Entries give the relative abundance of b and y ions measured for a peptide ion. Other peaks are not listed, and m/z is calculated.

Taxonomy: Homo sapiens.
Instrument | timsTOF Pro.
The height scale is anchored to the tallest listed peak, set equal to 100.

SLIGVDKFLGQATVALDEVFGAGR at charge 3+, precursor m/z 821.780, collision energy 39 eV
1034.53 100% y10
1047.05 76% y20++
615.35 75% b12++
606.34 54% y6
713.42 51% b7
973.57 51% b9
997.52 49% y19++
717.37 48% y14++
371.23 48% b4
850.41 45% y8
507.27 41% y5
1305.68 40% y13
860.49 39% b8
1229.69 35% b12
963.49 32% y9
1030.59 31% b10
735.38 24% y7

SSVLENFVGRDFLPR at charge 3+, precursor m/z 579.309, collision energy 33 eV
731.89 100% y12++
675.35 95% y11++
781.43 86% y13++
781.40 84% b14++
272.17 64% y2
602.80 57% b11++
610.83 50% y10++
430.74 50% y7++
732.88 49% b13++
274.14 48% b3
647.35 42% y5
553.81 37% y9++
860.47 36% y7
387.22 33% b4
532.32 32% y4
1089.57 22% b10
803.45 17% y6
824.94 17% y14++

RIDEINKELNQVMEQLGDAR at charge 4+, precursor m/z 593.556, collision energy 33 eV
788.39 100% y7
499.77 65% b8++
659.35 57% y6
556.31 56% b9++
920.96 56% b15++
741.39 53% b6
531.29 47% y5
627.35 46% b5
726.89 46% b12++
869.48 41% b7
514.26 40% b4
677.36 36% b11++
418.20 35% y4
1018.50 33% y9
1111.61 33% b9
246.16 32% y2
998.53 31% b8
1353.71 24% b11
385.22 23% b3
919.43 19% y8
815.91 12% y14++

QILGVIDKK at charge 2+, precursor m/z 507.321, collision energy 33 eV
659.41 100% y6
772.49 79% y7
503.32 51% y4
275.21 45% y2
390.23 38% y3
885.58 33% y8
412.26 24% b4
242.15 21% b2
867.53 18% b8
602.39 15% y5
511.32 14% b5

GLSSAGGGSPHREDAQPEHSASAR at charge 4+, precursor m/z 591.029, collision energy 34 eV
854.41 100% y8
674.31 81% b9
844.40 79% y15++
649.29 77% y12++
757.36 58% y7
973.45 57% y19++
887.91 55% y16++
1064.52 53% b12
628.32 50% y6
1297.58 48% y12
1053.51 47% y10
427.71 47% y8++
404.23 45% y4
491.26 39% y5
1052.48 21% y21++

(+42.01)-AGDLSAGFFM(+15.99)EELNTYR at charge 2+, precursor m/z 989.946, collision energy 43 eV
614.28 100% b7
399.19 82% b4
439.23 60% y3
666.36 49% y5
1071.48 39% y8
924.44 20% y7

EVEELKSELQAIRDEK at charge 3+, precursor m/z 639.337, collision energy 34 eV
820.93 100% b14++
658.86 81% y11++
885.45 70% b15++
715.40 66% y12++
779.93 63% y13++
547.28 60% y4
944.46 59% b8
844.45 49% y14++
660.37 41% y5
1188.62 41% y10
859.46 39% y7
487.20 34% b4
731.40 34% y6

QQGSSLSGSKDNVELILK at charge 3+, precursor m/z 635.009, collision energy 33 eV
708.41 100% y13++
651.87 91% y12++
538.25 76% b11++
823.95 76% y16++
615.41 75% y5
579.84 54% y10++
1215.69 47% y11
828.52 15% y7

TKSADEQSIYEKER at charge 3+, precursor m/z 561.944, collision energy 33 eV
724.36 100% y5
562.27 98% b10++
632.29 76% b6
727.84 70% y12++
684.33 69% y11++
591.29 56% y9++
755.36 44% b13++
837.45 44% y6
561.30 37% y4
960.46 36% b9
432.26 34% y3
760.35 33% b7
362.68 32% y5++
924.48 31% y7
847.38 25% b8
1052.54 15% y8

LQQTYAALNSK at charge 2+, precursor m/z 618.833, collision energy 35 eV
532.31 100% y5
234.14 70% y2
867.46 65% y8
603.35 58% y6
471.26 58% b4
766.41 53% y7
776.39 44% b7
348.19 37% y3
995.52 36% y9
1123.57 15% y10

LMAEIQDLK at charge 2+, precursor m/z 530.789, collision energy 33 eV
745.41 100% y6
503.28 74% y4
316.17 63% b3
616.37 59% y5
947.49 41% y8
816.45 37% y7
801.38 19% b7
686.35 6% b6